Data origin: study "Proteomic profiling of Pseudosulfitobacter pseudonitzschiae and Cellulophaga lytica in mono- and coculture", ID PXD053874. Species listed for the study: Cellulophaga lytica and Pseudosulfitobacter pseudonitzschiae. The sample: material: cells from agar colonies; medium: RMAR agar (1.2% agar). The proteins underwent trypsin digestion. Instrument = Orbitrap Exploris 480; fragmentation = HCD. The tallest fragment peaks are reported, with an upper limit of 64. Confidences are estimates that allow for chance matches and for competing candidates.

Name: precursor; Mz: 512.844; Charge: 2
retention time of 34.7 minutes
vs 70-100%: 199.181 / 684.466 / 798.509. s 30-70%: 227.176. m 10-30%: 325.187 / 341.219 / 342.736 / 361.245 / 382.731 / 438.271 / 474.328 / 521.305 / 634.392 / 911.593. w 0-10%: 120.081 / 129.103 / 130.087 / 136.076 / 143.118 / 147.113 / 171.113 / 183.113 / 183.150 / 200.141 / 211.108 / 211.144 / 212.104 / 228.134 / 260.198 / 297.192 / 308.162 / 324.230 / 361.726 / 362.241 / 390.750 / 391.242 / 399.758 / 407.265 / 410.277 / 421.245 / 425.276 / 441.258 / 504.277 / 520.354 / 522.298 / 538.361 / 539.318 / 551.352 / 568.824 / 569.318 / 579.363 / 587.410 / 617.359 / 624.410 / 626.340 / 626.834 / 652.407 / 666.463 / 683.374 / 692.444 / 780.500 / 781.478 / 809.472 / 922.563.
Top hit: ILNPLITIK (99%)
Modified residues: none
Chemical formula: C49H89N11O12
Explained intensity: 81%
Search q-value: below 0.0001
Protein's organism: Cellulophaga lytica
Precursor neutral mass: 1023.673 Da
Order not shown by the fragments: none
Fragment annotation: 129.103 y1-H2O, 130.087 y1-NH3, 147.113 y1, 183.150 PL-CO internal, 199.181 a2, 200.141 LN-CO internal, 211.144 PL internal, 212.104 NP internal, 227.176 b2, 228.134 LN internal, 260.198 y2, 324.230 PLI internal, 325.187 LNP internal, 341.219 b3, 342.736 y6²⁺, 361.245 y3, 390.750 y7-H2O²⁺, 391.242 y7-NH3²⁺, 399.758 y7²⁺, 410.277 a4, 421.245 b4-NH3, 425.276 PLIT internal, 438.271 b4, 474.328 y4, 538.361 PLITI internal, 551.352 b5, 587.410 y5, 684.466 y6, 780.500 y7-H2O, 781.478 y7-NH3, 798.509 y7, 911.593 y8